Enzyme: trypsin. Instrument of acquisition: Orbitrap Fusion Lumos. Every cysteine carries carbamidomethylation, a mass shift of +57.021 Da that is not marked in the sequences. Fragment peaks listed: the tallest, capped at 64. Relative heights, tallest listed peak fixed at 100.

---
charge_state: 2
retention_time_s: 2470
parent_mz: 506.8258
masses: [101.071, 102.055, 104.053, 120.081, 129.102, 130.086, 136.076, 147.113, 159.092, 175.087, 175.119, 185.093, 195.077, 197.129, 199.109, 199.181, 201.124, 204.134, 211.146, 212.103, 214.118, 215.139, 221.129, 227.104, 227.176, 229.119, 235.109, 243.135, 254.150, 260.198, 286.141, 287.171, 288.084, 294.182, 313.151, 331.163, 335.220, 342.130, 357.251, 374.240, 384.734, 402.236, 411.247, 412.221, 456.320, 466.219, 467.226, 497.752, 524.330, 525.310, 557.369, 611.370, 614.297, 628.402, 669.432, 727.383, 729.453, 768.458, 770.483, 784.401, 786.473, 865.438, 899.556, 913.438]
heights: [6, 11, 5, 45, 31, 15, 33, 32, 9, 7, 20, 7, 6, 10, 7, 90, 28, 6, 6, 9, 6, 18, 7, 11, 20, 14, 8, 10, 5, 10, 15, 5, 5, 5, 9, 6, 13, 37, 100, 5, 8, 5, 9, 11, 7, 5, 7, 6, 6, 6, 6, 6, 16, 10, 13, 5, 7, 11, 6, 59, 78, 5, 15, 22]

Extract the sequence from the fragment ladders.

Precursor m/z 506.8258 at 2+ works out to 1011.637 Da neutral mass.

Stepping through the y ions from the C-terminus, beginning from water plus a proton (19.018):
y1 147.113: +128.095 = K
y2 260.198: +113.085 = L/I
y3 357.251: +97.053 = P
y4 456.320: +99.069 = V
y5 557.369: +101.049 = T
y6 628.402: +71.033 = A
y7 729.453: +101.051 = T
y8 786.473: +57.020 = G
y9 899.556: +113.083 = L/I
MH+ minus the last y ion: 113.09 = L/I

The spectrum is assigned to LLGTATVPLK, calculated mass 1011.633 Da. The masses do not tell L from I, so that choice is not read from the ladders.

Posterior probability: 99%
Annotation: y1-H2O at 129.102, y1-NH3 at 130.086, y1 at 147.113, int. VP at 197.129, a2 at 199.181, int. TV at 201.124, int. PL at 211.146, b2 at 227.176, y2 at 260.198, int. GTAT at 331.163, y3 at 357.251, y8-H2O²⁺ at 384.734, y4 at 456.320, y5 at 557.369, y6-NH3 at 611.370, y6 at 628.402, y7 at 729.453, y8-H2O at 768.458, y8 at 786.473, y9 at 899.556